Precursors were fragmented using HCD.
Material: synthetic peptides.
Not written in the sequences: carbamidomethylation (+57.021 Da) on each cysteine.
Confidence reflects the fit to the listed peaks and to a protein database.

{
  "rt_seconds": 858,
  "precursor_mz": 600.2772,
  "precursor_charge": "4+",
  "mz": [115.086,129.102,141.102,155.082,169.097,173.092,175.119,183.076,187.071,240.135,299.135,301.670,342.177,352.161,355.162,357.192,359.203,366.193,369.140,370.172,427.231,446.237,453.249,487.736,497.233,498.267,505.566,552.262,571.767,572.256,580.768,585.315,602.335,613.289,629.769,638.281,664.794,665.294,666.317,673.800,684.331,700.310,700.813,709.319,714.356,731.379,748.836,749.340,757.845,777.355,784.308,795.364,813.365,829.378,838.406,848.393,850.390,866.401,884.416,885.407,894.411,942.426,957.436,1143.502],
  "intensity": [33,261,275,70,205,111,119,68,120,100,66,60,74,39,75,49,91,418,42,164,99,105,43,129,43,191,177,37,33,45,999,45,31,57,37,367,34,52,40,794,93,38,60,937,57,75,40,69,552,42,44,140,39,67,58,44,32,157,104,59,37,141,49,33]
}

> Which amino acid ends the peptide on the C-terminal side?
Arginine, i.e. R.

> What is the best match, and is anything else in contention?
EAGEKPSGGAPAADGEQDERSPSR
Assignment confidence: almost certain

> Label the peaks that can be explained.
141.102 = AP-CO internal, 169.097 = AP internal, 173.092 = a2, 175.119 = y1, 183.076 = b2-H2O, 187.071 = GE internal, 240.135 = APA internal, 299.135 = PSGG internal, 301.670 = y5 2+, 342.177 = y3-NH3, 355.162 = PAAD internal, 357.192 = y6-H2O 2+, 359.203 = y3, 366.193 = y6 2+, 369.140 = b4-H2O, 370.172 = PSGGA internal, 446.237 = y4, 487.736 = y8 2+, 497.233 = b5-H2O, 505.566 = y14 3+, 552.262 = y9 2+, 571.767 = y10-H2O 2+, 572.256 = y10-NH3 2+, 580.768 = y10 2+, 585.315 = y5-NH3, 602.335 = y5, 629.769 = y11-NH3 2+, 638.281 = y11 2+, 664.794 = y12-H2O 2+, 665.294 = y12-H2O 2+ isotope, 673.800 = y12 2+, 700.310 = y13-H2O 2+, 700.813 = y13-H2O 2+ isotope, 709.319 = y13 2+, 714.356 = y6-NH3, 731.379 = y6, 748.836 = y14-H2O 2+, 749.340 = y14-H2O 2+ isotope, 757.845 = y14 2+, 795.364 = b9-H2O, 829.378 = y7-NH3, 850.390 = y17 2+, 866.401 = b10-H2O, 884.416 = b10, 942.426 = y19 2+, 957.436 = y8-NH3, 1143.502 = y10-NH3

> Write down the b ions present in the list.
b10.

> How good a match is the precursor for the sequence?
The deviation from the calculated m/z of 600.2771 is +0.2 ppm.

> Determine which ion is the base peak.
At m/z 580.768: y10 2+, corresponding to the last 10 residues (GEQDERSPSR), charge 2+.

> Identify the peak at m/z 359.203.
The signal at m/z 359.203 corresponds to y3, namely the last 3 residues (PSR), charge 1+.